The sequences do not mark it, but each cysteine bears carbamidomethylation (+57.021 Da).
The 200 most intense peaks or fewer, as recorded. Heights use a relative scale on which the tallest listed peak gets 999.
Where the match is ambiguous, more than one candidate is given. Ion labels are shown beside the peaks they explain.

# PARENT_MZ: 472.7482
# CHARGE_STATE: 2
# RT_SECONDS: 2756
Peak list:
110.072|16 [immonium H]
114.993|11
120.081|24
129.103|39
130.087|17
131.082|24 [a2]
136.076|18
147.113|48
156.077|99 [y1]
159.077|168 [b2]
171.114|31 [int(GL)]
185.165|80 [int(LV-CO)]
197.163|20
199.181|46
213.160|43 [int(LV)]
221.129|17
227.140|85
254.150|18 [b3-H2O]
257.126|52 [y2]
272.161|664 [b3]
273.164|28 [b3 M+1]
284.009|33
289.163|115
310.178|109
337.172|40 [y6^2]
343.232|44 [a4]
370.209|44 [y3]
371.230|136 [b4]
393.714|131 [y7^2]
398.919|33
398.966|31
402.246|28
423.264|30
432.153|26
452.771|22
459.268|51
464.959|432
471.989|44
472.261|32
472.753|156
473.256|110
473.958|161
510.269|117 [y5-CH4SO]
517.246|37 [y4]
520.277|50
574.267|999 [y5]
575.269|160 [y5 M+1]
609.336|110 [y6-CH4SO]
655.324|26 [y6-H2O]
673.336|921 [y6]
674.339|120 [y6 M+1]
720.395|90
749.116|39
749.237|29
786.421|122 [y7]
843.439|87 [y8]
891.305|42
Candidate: TGLVGM[Oxidation]LTH
Est. probability: 99%
Chemical formula: C40H69N11O13S
Share of listed intensity explained: 68%
Cleavages seen: 8 of 8
Source protein: B box and SPRY domain-containing protein (BSPRY, Q5W0U4)
Order taken from the database: none

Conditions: Sampled organism(s): Homo sapiens. Precursor fragmentation: HCD.